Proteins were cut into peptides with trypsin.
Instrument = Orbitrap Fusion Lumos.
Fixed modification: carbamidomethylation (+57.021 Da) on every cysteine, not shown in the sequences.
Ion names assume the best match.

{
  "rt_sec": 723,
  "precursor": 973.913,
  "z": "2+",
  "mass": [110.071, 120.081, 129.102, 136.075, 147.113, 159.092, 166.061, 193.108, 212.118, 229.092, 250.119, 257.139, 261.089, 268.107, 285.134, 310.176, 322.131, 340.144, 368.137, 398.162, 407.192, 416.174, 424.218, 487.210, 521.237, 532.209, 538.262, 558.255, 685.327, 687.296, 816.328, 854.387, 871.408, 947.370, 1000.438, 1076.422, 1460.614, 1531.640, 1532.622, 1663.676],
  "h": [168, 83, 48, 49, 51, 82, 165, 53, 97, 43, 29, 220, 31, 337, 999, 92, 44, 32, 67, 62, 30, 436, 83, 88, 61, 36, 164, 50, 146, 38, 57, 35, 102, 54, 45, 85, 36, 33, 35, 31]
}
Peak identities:
147.113 y(1)
310.176 y(2)
424.218 y(3)
538.262 y(4)
685.327 y(5)
871.408 y(6)
1000.438 y(7)
1460.614 y(11)
1531.640 y(12)
285.134 b(2)
416.174 b(3)
487.210 b(4)
558.255 b(5)
687.296 b(6)
816.328 b(7)
947.370 b(8)
1076.422 b(9)
129.102 y(1)-H2O
407.192 y(3)-NH3
521.237 y(4)-NH3
854.387 y(6)-NH3
398.162 b(3)-H2O
257.139 a(2)
229.092 internal NN
261.089 internal EM
340.144 internal HMA
110.071 imm. H
120.081 imm. F
136.075 imm. Y
159.092 imm. W
Candidates:
* FHMAAEEMEWFNNYK - 99%
Theoretical neutral mass: 1945.8127 Da
Matched intensity: 80%